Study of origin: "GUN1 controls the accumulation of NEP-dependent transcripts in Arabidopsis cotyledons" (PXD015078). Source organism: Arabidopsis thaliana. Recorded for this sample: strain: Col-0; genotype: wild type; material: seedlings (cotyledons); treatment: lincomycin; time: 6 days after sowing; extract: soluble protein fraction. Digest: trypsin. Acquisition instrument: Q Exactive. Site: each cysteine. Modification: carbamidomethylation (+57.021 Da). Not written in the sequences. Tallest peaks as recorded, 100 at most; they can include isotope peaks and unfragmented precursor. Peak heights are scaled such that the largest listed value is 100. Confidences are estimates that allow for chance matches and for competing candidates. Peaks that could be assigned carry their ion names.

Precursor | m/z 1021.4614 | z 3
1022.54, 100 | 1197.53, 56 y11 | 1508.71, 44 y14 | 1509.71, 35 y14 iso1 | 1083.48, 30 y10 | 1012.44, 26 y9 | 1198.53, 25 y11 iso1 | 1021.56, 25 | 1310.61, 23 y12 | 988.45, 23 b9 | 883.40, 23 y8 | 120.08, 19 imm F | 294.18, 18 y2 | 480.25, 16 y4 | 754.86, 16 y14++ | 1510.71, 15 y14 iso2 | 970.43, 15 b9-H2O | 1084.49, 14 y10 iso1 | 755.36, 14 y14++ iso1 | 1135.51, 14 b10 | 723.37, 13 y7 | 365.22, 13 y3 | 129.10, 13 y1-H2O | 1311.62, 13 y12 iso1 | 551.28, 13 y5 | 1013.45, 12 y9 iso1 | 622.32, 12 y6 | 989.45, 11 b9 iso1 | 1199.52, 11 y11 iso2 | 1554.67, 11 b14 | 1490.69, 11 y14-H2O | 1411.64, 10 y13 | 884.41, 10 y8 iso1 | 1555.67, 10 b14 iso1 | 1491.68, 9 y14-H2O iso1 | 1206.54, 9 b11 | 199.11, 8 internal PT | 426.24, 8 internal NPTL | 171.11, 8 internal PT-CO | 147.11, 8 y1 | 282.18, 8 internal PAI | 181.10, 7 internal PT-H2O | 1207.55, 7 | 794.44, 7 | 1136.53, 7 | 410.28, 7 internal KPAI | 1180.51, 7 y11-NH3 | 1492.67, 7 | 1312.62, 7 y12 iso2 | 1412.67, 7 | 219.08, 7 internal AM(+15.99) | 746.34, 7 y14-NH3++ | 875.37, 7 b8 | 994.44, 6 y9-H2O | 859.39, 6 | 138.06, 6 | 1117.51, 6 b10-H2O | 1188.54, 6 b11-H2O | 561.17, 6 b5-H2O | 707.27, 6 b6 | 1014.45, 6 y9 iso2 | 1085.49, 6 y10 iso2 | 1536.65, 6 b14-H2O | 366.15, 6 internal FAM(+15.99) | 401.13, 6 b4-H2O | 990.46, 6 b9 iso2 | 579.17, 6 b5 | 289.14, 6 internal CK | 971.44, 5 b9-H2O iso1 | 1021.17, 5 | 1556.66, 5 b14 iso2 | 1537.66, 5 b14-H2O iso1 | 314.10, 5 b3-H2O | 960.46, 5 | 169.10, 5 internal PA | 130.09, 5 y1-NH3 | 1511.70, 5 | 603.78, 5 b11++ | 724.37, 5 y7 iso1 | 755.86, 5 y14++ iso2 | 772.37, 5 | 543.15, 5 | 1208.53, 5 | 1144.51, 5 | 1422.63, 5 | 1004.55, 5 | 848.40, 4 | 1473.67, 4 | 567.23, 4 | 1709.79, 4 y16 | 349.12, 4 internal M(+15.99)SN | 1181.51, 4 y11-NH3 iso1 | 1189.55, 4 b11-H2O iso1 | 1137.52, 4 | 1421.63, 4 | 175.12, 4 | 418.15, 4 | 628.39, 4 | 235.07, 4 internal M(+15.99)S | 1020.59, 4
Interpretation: ESDSCKPAIFAM(+15.99)SNPTLNAECTAADAFK
Confidence: near certain
Modified residues: oxidation on M12
Calculated monoisotopic mass: 3061.3467 Da
Bonds covered: 21 of 27
Measured neutral mass: 3061.362 Da
Order taken from the database: E1-C5, P7-A8, S13-N14